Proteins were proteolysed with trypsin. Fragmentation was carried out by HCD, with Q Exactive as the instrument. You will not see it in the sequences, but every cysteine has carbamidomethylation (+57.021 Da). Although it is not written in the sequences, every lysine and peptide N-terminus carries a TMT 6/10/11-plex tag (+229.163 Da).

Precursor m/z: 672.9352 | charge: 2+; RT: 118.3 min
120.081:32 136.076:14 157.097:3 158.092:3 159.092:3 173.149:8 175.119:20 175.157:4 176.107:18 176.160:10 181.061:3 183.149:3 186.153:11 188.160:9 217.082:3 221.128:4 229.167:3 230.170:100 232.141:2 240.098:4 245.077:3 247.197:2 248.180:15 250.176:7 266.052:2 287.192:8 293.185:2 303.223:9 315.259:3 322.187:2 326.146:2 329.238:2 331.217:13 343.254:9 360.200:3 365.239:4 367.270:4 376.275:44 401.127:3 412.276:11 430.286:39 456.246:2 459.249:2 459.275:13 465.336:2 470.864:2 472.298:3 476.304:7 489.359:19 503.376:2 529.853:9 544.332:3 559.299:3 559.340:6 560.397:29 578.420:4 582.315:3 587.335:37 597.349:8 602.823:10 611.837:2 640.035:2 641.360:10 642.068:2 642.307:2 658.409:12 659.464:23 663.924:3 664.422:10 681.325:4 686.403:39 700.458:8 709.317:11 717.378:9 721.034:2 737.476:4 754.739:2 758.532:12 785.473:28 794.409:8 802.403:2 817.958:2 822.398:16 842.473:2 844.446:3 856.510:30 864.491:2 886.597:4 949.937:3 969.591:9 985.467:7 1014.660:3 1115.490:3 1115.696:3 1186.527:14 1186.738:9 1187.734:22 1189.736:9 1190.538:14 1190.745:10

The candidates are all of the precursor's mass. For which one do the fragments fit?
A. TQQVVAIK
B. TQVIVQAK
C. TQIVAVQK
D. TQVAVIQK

A

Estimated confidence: secure, 99%
Peak annotations: 230.17 -> intact tag; 303.22 -> a1; 331.22 -> b1; 376.28 -> y1; 459.28 -> b2; 489.36 -> y2; 559.34 -> a3; 560.40 -> y3; 587.34 -> b3; 658.41 -> a4; 659.46 -> y4; 663.92 -> parent-H2O++; 664.42 -> parent-NH3++; 686.40 -> b4; 758.53 -> y5; 785.47 -> b5; 856.51 -> b6; 886.60 -> y6; 969.59 -> b7; 1014.66 -> y7